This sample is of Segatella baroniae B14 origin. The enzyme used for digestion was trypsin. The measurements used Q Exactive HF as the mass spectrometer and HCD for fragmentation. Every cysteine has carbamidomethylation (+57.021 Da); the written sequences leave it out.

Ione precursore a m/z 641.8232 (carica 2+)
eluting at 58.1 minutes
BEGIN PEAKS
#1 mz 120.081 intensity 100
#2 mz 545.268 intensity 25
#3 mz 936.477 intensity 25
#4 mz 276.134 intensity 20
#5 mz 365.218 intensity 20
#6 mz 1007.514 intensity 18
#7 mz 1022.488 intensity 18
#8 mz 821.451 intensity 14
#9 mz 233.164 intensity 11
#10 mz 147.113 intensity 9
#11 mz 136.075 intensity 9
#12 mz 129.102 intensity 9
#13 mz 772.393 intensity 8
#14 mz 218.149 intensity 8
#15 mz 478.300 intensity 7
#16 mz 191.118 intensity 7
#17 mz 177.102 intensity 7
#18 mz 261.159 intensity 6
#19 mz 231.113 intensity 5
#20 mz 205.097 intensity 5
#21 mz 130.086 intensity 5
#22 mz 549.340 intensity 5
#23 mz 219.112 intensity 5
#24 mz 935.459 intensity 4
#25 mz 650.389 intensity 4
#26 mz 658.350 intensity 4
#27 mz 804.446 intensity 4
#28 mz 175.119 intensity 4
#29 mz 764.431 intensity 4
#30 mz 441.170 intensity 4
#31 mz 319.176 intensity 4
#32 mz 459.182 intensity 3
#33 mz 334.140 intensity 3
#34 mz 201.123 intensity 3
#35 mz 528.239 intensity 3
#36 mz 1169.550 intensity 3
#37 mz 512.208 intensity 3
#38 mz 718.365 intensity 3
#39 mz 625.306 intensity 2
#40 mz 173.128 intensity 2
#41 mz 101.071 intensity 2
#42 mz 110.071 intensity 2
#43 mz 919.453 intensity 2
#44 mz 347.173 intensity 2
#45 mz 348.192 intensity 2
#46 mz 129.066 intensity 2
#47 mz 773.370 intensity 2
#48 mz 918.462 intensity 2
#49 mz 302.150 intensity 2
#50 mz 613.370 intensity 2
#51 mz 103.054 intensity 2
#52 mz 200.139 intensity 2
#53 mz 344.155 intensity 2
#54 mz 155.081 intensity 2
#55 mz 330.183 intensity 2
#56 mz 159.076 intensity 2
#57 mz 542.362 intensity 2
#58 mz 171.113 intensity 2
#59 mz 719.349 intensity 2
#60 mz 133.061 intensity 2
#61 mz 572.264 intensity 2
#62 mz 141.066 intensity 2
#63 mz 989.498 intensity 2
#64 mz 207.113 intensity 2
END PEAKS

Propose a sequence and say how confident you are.
- AGFADGNTAIFAK [high]

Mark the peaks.
* 147.113 = y(1) +K
* 218.149 = y(2) +A
* 365.218 = y(3) +F
* 478.300 = y(4) +I
* 549.340 = y(5) +A
* 650.389 = y(6) +T
* 764.431 = y(7) +N
* 821.451 = y(8) +G
* 936.477 = y(9) +D
* 1007.514 = y(10) +A
* 129.066 = b(2) +AG
* 276.134 = b(3) +F
* 347.173 = b(4) +A
* 129.102 = y(1)-H2O
* 130.086 = y(1)-NH3
* 200.139 = y(2)-H2O
* 201.123 = y(2)-NH3
* 348.192 = y(3)-NH3
* 918.462 = y(9)-H2O
* 919.453 = y(9)-NH3
* 989.498 = y(10)-H2O
* 101.071 = a(2)
* 319.176 = a(4)
* 177.102 = int. GF-CO
* 191.118 = int. FA-CO
* 205.097 = int. GF
* 219.112 = int. FA
* 233.164 = int. IF-CO
* 261.159 = int. IF
* 334.140 = int. FAD
* 344.155 = int. GNTA
* 120.081 = immonium F

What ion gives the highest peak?
m/z 120.081, ion immonium F, the immonium ion of phenylalanine.

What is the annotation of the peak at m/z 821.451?
The m/z 821.451 peak is y(8), meaning the last 8 residues (GNTAIFAK), charge 1+.

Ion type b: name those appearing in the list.
b2, b3 and b4.